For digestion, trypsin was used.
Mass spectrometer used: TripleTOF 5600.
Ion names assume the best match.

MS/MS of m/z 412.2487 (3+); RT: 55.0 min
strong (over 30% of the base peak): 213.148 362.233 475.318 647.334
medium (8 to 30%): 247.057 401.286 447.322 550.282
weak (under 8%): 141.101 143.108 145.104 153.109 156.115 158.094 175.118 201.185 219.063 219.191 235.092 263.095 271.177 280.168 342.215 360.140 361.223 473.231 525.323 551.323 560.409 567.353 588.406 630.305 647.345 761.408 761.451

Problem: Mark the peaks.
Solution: y1-NH3 = 158.094 | y1 = 175.118 | int(PC[+45.9877]-CO) = 219.063 | int(PC[+45.9877]) = 247.057 | y2-NH3 = 271.177 | int(LPC[+45.9877]) = 360.140 | b1 = 362.233 | y3 = 401.286 | a2 = 447.322 | b2 = 475.318 | y4 = 550.282 | a3 = 560.409 | b3 = 588.406 | y5-NH3 = 630.305 | y5 = 647.334

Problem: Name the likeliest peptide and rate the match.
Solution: [+304.2054]-GILPC[+45.9877]LLR
Probability correct: 99%

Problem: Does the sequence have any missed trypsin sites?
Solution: Count: 0.

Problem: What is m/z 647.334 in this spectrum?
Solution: The peak at m/z 647.334 belongs to y5, i.e. the last 5 residues (PCLLR), charge 1+.

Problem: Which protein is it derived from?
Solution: Growth factor receptor-bound protein 7 (GRB7, Q14451), residues 517 to 524.

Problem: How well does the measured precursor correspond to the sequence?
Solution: The m/z should be 412.2488 in theory, so the error is -0.1 ppm.